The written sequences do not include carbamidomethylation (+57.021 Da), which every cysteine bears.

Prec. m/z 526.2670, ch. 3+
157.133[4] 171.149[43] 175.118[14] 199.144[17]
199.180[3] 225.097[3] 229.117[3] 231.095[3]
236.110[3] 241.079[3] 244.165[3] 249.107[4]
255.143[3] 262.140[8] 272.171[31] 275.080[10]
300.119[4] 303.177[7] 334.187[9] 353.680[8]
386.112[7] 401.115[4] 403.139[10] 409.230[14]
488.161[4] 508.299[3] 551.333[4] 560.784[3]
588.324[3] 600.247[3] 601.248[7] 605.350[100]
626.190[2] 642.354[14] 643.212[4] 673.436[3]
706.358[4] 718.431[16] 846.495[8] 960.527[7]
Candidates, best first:
- VVEECNQLPVHPR [0.99]
PTMs: only the fixed ones
Calculated monoisotopic mass: 1575.7828 Da
Share of listed intensity explained: 75%
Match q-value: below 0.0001
Organism: Pseudomonas aeruginosa
Precursor neutral mass: 1575.779 Da
Order taken from the database: none
Matched peaks: {"a2": 171.15, "y1": 175.12, "b2": 199.14, "internal VE": 229.12, "y2-NH3": 255.14, "y2": 272.17, "internal CN": 275.08, "y5++": 303.18, "internal PVH": 334.19, "internal CNQ": 403.14, "y3": 409.23, "y4": 508.30, "y9++": 560.78, "y5-NH3": 588.32, "y5": 605.35, "y6": 718.43, "y7": 846.50, "y8": 960.53}

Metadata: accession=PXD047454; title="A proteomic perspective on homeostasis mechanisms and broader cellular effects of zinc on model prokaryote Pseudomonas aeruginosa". The sample analysed here came from Pseudomonas aeruginosa PAO1. Conditions of this sample: material: cells; medium: M9 minimal medium; time: 16 h (mid-log phase). Enzyme used for proteolysis: trypsin. Tandem mass spectra were obtained on Q Exactive.